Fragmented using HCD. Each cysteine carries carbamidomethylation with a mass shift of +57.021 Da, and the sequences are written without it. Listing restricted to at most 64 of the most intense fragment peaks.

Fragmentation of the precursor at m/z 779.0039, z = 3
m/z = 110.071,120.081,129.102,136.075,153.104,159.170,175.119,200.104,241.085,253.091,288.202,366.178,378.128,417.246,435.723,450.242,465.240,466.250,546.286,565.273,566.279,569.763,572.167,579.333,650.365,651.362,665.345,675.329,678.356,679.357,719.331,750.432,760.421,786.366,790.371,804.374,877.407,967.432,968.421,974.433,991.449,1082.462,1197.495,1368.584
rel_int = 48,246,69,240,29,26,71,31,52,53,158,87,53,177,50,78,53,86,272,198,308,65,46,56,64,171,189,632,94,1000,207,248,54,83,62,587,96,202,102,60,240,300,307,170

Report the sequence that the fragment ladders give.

A neutral mass of 2333.990 Da follows from the precursor at m/z 779.0039 with charge 3+.

y series from the C-terminal end, starting value H2O + H+ (19.018):
y1 175.119: +156.101 = R
y2 288.202: +113.083 = L/I
y3 417.246: +129.044 = E
y4 546.286: +129.040 = E
y5 675.329: +129.043 = E
y6 804.374: +129.045 = E
y7 967.432: +163.058 = Y
y8 1082.462: +115.030 = D
y9 1197.495: +115.033 = D
Remaining mass between the last y ion and MH+: 1137.50 = residues not identified by this step

The b series is read from the N-terminus and starts from a proton (1.007):
b ion 450.242: +449.235 = residues not identified by this step
b ion 719.331: +269.089 = residues not identified by this step
b ion 790.371: +71.040 = A
b ion 877.407: +87.036 = S
b ion 991.449: +114.042 = N
b ion 1368.584: +377.135 = residues not identified by this step

Across the two ladders, b 991.449 to the complement of y 1197.495: 147.06 = F

These steps get as far as {449.235}{269.089}ASNFDDYEEEELR, leaving the gaps open. Leu and Ile weigh the same, so both are written L.

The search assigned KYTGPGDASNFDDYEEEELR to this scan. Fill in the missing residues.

- KYTG: calculated 449.227, observed 449.235
- PGD: calculated 269.101, observed 269.089
Peptide mass: 2333.992 Da (calculated).

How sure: 99%
Fragment assignments:
120.081,immonium F
136.075,immonium Y
175.119,y1+
288.202,y2+
378.128,internal FDD
417.246,y3+
450.242,b4+
546.286,y4+
569.763,b11++
675.329,y5+
719.331,b7+
786.366,y6-H2O+
790.371,b8+
804.374,y6+
877.407,b9+
967.432,y7+
974.433,b10-NH3+
991.449,b10+
1082.462,y8+
1197.495,y9+
1368.584,b13+